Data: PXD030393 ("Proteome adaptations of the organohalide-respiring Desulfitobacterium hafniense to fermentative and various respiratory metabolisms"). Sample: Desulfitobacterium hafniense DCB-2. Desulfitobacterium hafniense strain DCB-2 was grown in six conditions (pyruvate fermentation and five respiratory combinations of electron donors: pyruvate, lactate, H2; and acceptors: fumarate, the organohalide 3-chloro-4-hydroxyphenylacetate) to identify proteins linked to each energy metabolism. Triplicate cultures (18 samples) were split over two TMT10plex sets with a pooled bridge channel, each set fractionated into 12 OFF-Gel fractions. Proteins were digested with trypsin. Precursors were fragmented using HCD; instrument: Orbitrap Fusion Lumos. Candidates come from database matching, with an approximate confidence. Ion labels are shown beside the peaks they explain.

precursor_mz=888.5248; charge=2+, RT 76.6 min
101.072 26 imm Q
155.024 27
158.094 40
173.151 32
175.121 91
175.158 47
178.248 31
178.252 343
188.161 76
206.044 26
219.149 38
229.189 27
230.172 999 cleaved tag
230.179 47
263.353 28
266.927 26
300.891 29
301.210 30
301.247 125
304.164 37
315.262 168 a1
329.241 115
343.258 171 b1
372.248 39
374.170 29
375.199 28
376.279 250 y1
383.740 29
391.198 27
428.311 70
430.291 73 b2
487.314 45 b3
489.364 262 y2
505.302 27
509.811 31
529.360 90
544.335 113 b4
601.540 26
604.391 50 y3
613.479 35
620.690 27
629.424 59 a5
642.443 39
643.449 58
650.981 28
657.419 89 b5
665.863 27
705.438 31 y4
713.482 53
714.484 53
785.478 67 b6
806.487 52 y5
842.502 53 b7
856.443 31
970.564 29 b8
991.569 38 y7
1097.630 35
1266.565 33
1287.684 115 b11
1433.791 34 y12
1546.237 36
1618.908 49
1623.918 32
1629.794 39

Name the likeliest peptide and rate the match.
[TMT6plex]-ISGGLQGQTTDIK[TMT6plex] - confident, 99%